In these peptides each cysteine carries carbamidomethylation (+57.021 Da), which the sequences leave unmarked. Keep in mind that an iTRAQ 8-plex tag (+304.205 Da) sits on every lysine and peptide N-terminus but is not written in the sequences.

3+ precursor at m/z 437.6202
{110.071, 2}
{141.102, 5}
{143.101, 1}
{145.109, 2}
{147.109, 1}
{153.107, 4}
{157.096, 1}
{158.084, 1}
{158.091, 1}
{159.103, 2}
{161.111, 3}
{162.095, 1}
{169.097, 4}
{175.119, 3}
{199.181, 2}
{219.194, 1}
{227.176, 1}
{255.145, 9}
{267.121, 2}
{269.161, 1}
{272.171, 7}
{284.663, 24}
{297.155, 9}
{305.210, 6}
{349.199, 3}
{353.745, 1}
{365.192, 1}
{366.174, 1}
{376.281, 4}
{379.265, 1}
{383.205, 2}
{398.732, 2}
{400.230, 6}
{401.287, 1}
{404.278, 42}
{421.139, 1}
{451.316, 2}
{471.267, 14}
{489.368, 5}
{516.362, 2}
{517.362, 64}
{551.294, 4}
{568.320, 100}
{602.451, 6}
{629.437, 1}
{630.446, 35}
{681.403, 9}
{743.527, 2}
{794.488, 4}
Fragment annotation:
175.119  y1
272.171  y2
400.230  y3
471.267  y4
568.320  y5
284.663  y5 2+
681.403  y6
794.488  y7
404.278  b1
517.362  b2
630.446  b3
743.527  b4
158.091  y1-NH3
255.145  y2-NH3
383.205  y3-NH3
551.294  y5-NH3
376.281  a1
489.368  a2
602.451  a3
141.102  PA-CO internal
169.097  PA internal
199.181  LL-CO internal
227.176  LL internal
297.155  PAQ internal
305.210  cleaved tag
Best candidate: VLLLPAQPR
Confidence: 99%
Modified residues: only the fixed ones
Chemical formula: C54[13C]7H107N16[15N]O14
Calculated mass: 1309.8389 Da
Precursor mass error: -0.1 ppm
Explained intensity: 90%
Bonds covered: 8 of 8
Species: Phaeodactylum tricornutum
Observed mass: 1309.839 Da
Order not shown by the fragments: none

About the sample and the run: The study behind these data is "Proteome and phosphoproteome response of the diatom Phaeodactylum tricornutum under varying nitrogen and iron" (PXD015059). The sample originates from Phaeodactylum tricornutum. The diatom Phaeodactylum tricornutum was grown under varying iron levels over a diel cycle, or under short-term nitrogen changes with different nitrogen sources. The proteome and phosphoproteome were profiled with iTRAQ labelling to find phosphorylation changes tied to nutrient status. The digest was prepared with trypsin. The peptides were measured on LTQ Orbitrap Velos.